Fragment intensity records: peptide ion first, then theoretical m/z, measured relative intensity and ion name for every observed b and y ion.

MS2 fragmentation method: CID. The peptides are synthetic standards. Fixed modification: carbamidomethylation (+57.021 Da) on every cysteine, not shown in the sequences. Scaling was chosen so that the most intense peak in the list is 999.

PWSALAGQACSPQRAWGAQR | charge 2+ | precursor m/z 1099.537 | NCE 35
• 371.171	127 "b3"
• 374.215	50 "y3"
• 431.236	164 "y4"
• 442.208	279 "b4"
• 555.293	230 "b5"
• 617.315	409 "y5"
• 626.330	222 "b6"
• 658.817	63 "y11²⁺"
• 683.351	112 "b7"
• 688.353	791 "y6"
• 694.336	92 "y12²⁺"
• 755.865	58 "b14²⁺"
• 758.365	100 "y13²⁺"
• 786.876	275 "y14²⁺"
• 791.383	68 "b15²⁺"
• 811.410	201 "b8"
• 822.395	241 "y15²⁺"
• 844.454	96 "y7"
• 878.937	361 "y16²⁺"
• 882.447	279 "b9"
• 884.423	134 "b16²⁺"
• 912.934	167 "b17²⁺"
• 914.455	488 "y17²⁺"
• 948.452	126 "b18²⁺"
• 957.971	884 "y18²⁺"
• 972.512	108 "y8"
• 1012.481	233 "b19²⁺"
• 1042.477	465 "b10"
• 1051.011	505 "y19²⁺"
• 1069.565	999 "y9"
• 1129.510	70 "b11"
• 1156.597	342 "y10"
• 1226.562	40 "b12"
• 1316.628	102 "y11"
• 1354.621	82 "b13"
• 1387.665	128 "y12"
• 1510.722	528 "b14"
• 1515.723	57 "y13"
• 1572.745	66 "y14"
• 1581.759	426 "b15"
• 1643.782	67 "y15"
• 1756.866	29 "y16"
• 1767.838	532 "b16"
• 1824.860	106 "b17"
• 1827.903	19 "y17"
• 1895.897	193 "b18"
• 1914.935	15 "y18"

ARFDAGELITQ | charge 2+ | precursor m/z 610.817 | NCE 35
• 228.146	8 "b2"
• 248.124	425 "y2"
• 281.143	1 "b5²⁺"
• 361.208	57 "y3"
• 374.175	4 "b7²⁺"
• 375.214	4 "b3"
• 430.717	21 "b8²⁺"
• 474.292	97 "y4"
• 487.259	71 "b9²⁺"
• 490.241	30 "b4"
• 537.783	219 "b10²⁺"
• 561.278	42 "b5"
• 575.299	28 "y10²⁺"
• 603.335	6 "y5"
• 618.299	14 "b6"
• 660.356	21 "y6"
• 731.393	17 "y7"
• 747.342	138 "b7"
• 846.420	8 "y8"
• 860.426	207 "b8"
• 973.510	999 "b9"
• 993.489	19 "y9"
• 1074.558	291 "b10"

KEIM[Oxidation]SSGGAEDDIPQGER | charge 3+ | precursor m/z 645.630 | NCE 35
• 258.145	15 "b2"
• 293.651	326 "y5²⁺"
• 303.152	3 "b5²⁺"
• 304.162	7 "y2"
• 350.193	22 "y6²⁺"
• 361.183	62 "y3"
• 371.229	30 "b3"
• 375.179	2 "b7²⁺"
• 403.689	9 "b8²⁺"
• 407.706	5 "y7²⁺"
• 439.208	34 "b9²⁺"
• 465.220	14 "y8²⁺"
• 489.242	55 "y4"
• 503.729	49 "b10²⁺"
• 518.264	29 "b4"
• 529.741	28 "y9²⁺"
• 561.243	66 "b11²⁺"
• 565.260	22 "y10²⁺"
• 586.294	999 "y5"
• 593.770	3 "y11²⁺"
• 605.296	19 "b5"
• 618.756	305 "b12²⁺"
• 622.281	28 "y12²⁺"
• 675.298	424 "b13²⁺"
• 692.328	31 "b6"
• 699.378	42 "y6"
• 709.313	9 "y14²⁺"
• 723.824	15 "b14²⁺"
• 749.350	14 "b7"
• 782.831	2 "y15²⁺"
• 787.854	47 "b15²⁺"
• 806.371	4 "b8"
• 814.405	54 "y7"
• 816.365	42 "b16²⁺"
• 839.373	4 "y16²⁺"
• 877.408	30 "b9"
• 880.886	42 "b17²⁺"
• 903.894	21 "y17²⁺"
• 929.432	58 "y8"
• 1006.451	18 "b10"
• 1058.475	11 "y9"
• 1121.478	7 "b11"
• 1129.512	2 "y10"
• 1236.505	52 "b12"
• 1349.589	94 "b13"

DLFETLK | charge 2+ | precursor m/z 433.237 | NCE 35
• 147.113	9 "y1"
• 229.118	331 "b2"
• 260.197	6 "y2"
• 319.181	13 "y5²⁺"
• 361.245	24 "y3"
• 375.723	2 "y6²⁺"
• 376.187	43 "b3"
• 490.287	102 "y4"
• 505.229	7 "b4"
• 606.277	5 "b5"
• 637.356	999 "y5"
• 719.361	12 "b6"
• 750.440	1 "y6"

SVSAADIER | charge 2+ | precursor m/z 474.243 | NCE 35
• 175.119	12 "y1"
• 187.108	224 "b2"
• 274.140	36 "b3"
• 302.158	1 "y5²⁺"
• 304.162	23 "y2"
• 345.177	26 "b4"
• 381.193	107 "y7²⁺"
• 416.214	39 "b5"
• 417.246	35 "y3"
• 430.727	5 "y8²⁺"
• 531.241	15 "b6"
• 532.273	112 "y4"
• 603.310	151 "y5"
• 644.325	14 "b7"
• 674.347	76 "y6"
• 761.379	999 "y7"
• 773.368	13 "b8"

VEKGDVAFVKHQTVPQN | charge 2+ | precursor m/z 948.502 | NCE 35
• 358.172	356 "y3"
• 414.235	4 "b4"
• 457.241	33 "y4"
• 473.256	21 "b9²⁺"
• 476.254	7 "y8²⁺"
• 529.262	54 "b5"
• 537.303	13 "b10²⁺"
• 558.288	25 "y5"
• 599.322	7 "y10²⁺"
• 605.833	14 "b11²⁺"
• 628.330	65 "b6"
• 684.375	13 "y12²⁺"
• 686.347	57 "y6"
• 699.367	75 "b7"
• 720.386	14 "b13²⁺"
• 769.920	222 "b14²⁺"
• 770.399	222 "y14²⁺"
• 818.446	37 "b15²⁺"
• 823.406	151 "y7"
• 834.447	186 "y15²⁺"
• 846.436	49 "b8"
• 882.476	195 "b16²⁺"
• 951.501	5 "y8"
• 1050.569	49 "y9"
• 1073.599	87 "b10"
• 1197.637	61 "y10"
• 1210.658	18 "b11"
• 1268.675	61 "y11"
• 1338.716	42 "b12"
• 1367.743	75 "y12"
• 1439.764	39 "b13"
• 1538.833	999 "b14"
• 1539.791	504 "y14"
• 1635.885	5 "b15"

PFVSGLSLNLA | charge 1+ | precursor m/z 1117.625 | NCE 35
• 344.197	15 "b3"
• 430.266	15 "y4"
• 431.229	29 "b4"
• 488.250	33 "b5"
• 601.334	149 "b6"
• 630.382	36 "y6"
• 687.404	99 "y7"
• 688.366	91 "b7"
• 774.436	163 "y8"
• 801.451	161 "b8"
• 873.504	75 "y9"
• 915.493	327 "b9"
• 1020.572	15 "y10"
• 1028.578	999 "b10"

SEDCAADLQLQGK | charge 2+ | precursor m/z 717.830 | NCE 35
• 204.134	35 "y2"
• 217.082	36 "b2"
• 332.109	231 "b3"
• 332.193	231 "y3"
• 401.227	114 "y7²⁺"
• 445.277	385 "y4"
• 472.264	192 "y9²⁺"
• 492.139	131 "b4"
• 552.279	289 "y10²⁺"
• 563.177	244 "b5"
• 573.336	483 "y5"
• 609.793	425 "y11²⁺"
• 634.214	348 "b6"
• 674.314	259 "y12²⁺"
• 686.420	999 "y6"
• 749.241	196 "b7"
• 801.446	833 "y7"
• 862.325	249 "b8"
• 872.484	561 "y8"
• 943.521	277 "y9"
• 990.383	289 "b9"
• 1103.467	383 "b10"
• 1103.551	383 "y10"
• 1218.578	136 "y11"
• 1231.526	318 "b11"
• 1288.547	98 "b12"
• 1347.621	5 "y12"

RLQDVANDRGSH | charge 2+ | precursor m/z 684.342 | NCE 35
• 243.109	7 "y2"
• 270.192	13 "b2"
• 300.130	31 "y3"
• 343.154	1 "y6²⁺"
• 398.251	40 "b3"
• 399.217	14 "b7²⁺"
• 428.207	2 "y8²⁺"
• 456.231	320 "y4"
• 485.720	4 "y9²⁺"
• 513.278	999 "b4"
• 534.781	146 "b9²⁺"
• 549.750	10 "y10²⁺"
• 563.292	45 "b10²⁺"
• 571.258	29 "y5"
• 606.292	16 "y11²⁺"
• 606.808	147 "b11²⁺"
• 612.346	57 "b5"
• 683.383	1 "b6"
• 756.338	42 "y7"
• 797.426	40 "b7"
• 855.407	708 "y8"
• 912.453	450 "b8"
• 970.434	33 "y9"
• 1068.554	13 "b9"
• 1098.492	17 "y10"
• 1125.576	2 "b10"
• 1211.576	36 "y11"
• 1212.608	18 "b11"

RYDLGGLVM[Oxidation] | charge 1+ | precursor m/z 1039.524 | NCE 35
• 320.172	51 "b2"
• 378.206	1 "y3"
• 435.199	565 "b3"
• 435.227	565 "y4"
• 492.249	23 "y5"
• 548.283	102 "b4"
• 605.304	50 "b5"
• 605.333	50 "y6"
• 662.326	68 "b6"
• 720.360	4 "y7"
• 775.410	178 "b7"
• 874.478	999 "b8"
• 883.423	12 "y8"

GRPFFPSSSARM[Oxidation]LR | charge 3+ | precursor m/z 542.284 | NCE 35
• 156.095	1 "b3²⁺"
• 175.119	25 "y1"
• 214.130	141 "b2"
• 218.123	3 "y3²⁺"
• 288.203	20 "y2"
• 296.173	3 "y4²⁺"
• 303.163	9 "b5²⁺"
• 311.183	2 "b3"
• 331.692	3 "y5²⁺"
• 351.690	25 "b6²⁺"
• 375.208	6 "y6²⁺"
• 395.206	28 "b7²⁺"
• 418.724	11 "y7²⁺"
• 435.238	20 "y3"
• 438.722	8 "b8²⁺"
• 458.251	29 "b4"
• 482.238	16 "b9²⁺"
• 510.766	63 "y9²⁺"
• 517.756	23 "b10²⁺"
• 584.301	64 "y10²⁺"
• 591.340	3 "y4"
• 595.807	51 "b11²⁺"
• 605.319	113 "b5"
• 657.835	35 "y11²⁺"
• 662.377	8 "y5"
• 669.325	41 "b12²⁺"
• 706.361	999 "y12²⁺"
• 725.867	56 "b13²⁺"
• 749.409	37 "y6"
• 784.412	13 "y13²⁺"
• 789.404	21 "b7"
• 836.441	3 "y7"
• 876.436	10 "b8"
• 923.473	3 "y8"
• 963.468	5 "b9"
• 1020.526	2 "y9"
• 1034.505	1 "b10"
• 1167.594	1 "y10"
• 1190.607	1 "b11"

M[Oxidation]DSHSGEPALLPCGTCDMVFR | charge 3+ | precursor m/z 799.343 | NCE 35
• 244.084	94 "b4²⁺"
• 263.070	59 "b2"
• 316.111	219 "b6²⁺"
• 322.187	154 "y2"
• 334.165	11 "y5²⁺"
• 350.102	37 "b3"
• 414.181	50 "y6²⁺"
• 421.256	57 "y3"
• 429.158	133 "b8²⁺"
• 464.677	141 "b9²⁺"
• 464.704	141 "y7²⁺"
• 487.161	89 "b4"
• 493.215	19 "y8²⁺"
• 521.219	558 "b10²⁺"
• 552.296	128 "y4"
• 573.230	129 "y9²⁺"
• 574.193	8 "b5"
• 577.761	772 "b11²⁺"
• 621.757	999 "y10²⁺"
• 626.287	153 "b12²⁺"
• 667.323	200 "y5"
• 678.299	512 "y11²⁺"
• 706.303	212 "b13²⁺"
• 734.813	284 "b14²⁺"
• 734.841	284 "y12²⁺"
• 760.257	156 "b7"
• 770.359	337 "y13²⁺"
• 785.337	360 "b15²⁺"
• 818.886	126 "y14²⁺"
• 827.354	183 "y6"
• 883.407	66 "y15²⁺"
• 922.866	98 "b17²⁺"
• 928.346	309 "b9"
• 928.402	309 "y7"
• 955.434	161 "y17²⁺"
• 985.423	189 "y8"
• 988.386	207 "b18²⁺"
• 1037.921	221 "b19²⁺"
• 1041.431	500 "b10"
• 1067.479	88 "y19²⁺"
• 1111.455	262 "b20²⁺"
• 1124.993	173 "y20²⁺"
• 1145.454	72 "y9"
• 1154.515	797 "b11"
• 1242.506	899 "y10"
• 1251.567	234 "b12"
• 1355.590	93 "y11"
• 1411.598	14 "b13"
• 1468.620	15 "b14"
• 1468.675	15 "y12"

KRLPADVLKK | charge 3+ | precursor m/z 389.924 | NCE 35
• 143.105	1 "b2²⁺"
• 147.113	167 "y1"
• 194.650	11 "y3²⁺"
• 199.647	6 "b3²⁺"
• 244.184	330 "y4²⁺"
• 248.174	20 "b4²⁺"
• 275.208	267 "y2"
• 283.692	130 "b5²⁺"
• 285.203	25 "b2"
• 301.697	67 "y5²⁺"
• 337.216	3 "y6²⁺"
• 341.206	407 "b6²⁺"
• 385.742	6 "y7²⁺"
• 388.292	34 "y3"
• 390.740	1 "b7²⁺"
• 398.287	59 "b3"
• 442.284	37 "y8²⁺"
• 447.282	202 "b8²⁺"
• 487.360	214 "y4"
• 511.329	999 "b9²⁺"
• 520.335	766 "y9²⁺"
• 566.377	50 "b5"
• 602.387	193 "y5"
• 673.424	26 "y6"
• 681.404	96 "b6"
• 770.477	9 "y7"
• 780.473	39 "b7"
• 893.557	203 "b8"

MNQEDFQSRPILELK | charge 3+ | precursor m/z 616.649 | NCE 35
• 246.091	75 "b2"
• 251.665	1 "y4²⁺"
• 260.197	81 "y2"
• 308.207	2 "y5²⁺"
• 374.149	32 "b3"
• 389.239	6 "y3"
• 434.784	24 "y7²⁺"
• 478.300	80 "y8²⁺"
• 502.324	13 "y4"
• 503.192	39 "b4"
• 542.330	82 "y9²⁺"
• 568.743	27 "b9²⁺"
• 615.864	2 "y10²⁺"
• 617.269	1 "b10²⁺"
• 673.377	290 "y11²⁺"
• 673.812	290 "b11²⁺"
• 712.460	88 "y6"
• 730.354	27 "b12²⁺"
• 737.899	472 "y12²⁺"
• 765.287	7 "b6"
• 794.875	130 "b13²⁺"
• 801.928	999 "y13²⁺"
• 851.417	36 "b14²⁺"
• 858.949	584 "y14²⁺"
• 868.561	1 "y7"
• 893.346	4 "b7"
• 955.594	6 "y8"
• 980.378	3 "b8"
• 1083.652	1 "y9"
• 1136.479	9 "b9"
• 1230.720	3 "y10"
• 1233.532	1 "b10"
• 1345.747	2 "y11"
• 1346.616	4 "b11"
• 1474.790	1 "y12"